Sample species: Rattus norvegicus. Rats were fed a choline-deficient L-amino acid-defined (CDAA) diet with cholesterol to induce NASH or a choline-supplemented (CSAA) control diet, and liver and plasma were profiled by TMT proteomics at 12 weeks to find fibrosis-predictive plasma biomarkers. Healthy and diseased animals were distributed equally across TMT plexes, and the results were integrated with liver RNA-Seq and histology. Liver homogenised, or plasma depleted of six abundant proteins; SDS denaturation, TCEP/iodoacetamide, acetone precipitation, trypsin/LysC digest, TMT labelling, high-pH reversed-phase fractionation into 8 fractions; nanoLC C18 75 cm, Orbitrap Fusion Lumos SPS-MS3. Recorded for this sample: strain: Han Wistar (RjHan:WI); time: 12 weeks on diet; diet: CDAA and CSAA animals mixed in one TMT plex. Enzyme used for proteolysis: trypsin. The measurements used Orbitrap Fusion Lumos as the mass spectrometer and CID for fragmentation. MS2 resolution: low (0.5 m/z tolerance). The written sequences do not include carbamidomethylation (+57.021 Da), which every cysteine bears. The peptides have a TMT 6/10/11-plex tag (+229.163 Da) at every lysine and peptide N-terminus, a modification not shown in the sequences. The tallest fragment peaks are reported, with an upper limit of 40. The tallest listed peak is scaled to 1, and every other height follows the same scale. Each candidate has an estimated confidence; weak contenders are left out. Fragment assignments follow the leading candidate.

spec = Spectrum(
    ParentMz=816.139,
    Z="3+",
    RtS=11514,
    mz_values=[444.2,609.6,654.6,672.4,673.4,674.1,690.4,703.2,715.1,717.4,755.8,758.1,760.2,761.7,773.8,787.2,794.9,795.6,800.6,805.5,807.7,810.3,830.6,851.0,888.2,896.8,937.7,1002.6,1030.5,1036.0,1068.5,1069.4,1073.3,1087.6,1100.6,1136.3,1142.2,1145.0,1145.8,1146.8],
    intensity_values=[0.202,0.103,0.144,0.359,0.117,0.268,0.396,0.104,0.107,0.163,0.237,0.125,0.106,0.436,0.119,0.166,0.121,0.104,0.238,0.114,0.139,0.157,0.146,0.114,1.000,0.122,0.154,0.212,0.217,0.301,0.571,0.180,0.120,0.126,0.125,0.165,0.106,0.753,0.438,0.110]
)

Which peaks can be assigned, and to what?
888.2 b_12(2+), 672.4 y_6, 1036.0 y_17(2+), 674.1 b_8(2+), 1030.5 b_15(2+), 444.2 y_4, 787.2 y_7, 717.4 b_9(2+), 810.3 prec-H2O(3+), 937.7 b_13(2+), 830.6 b_11(2+), 1100.6 y_10, 773.8 b_10(2+), 673.4 y_6+i, 851.0 y_13(2+), 609.6 b_7(2+)

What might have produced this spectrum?
- FAANINKESIIDVEGIVR (prob. 0.99)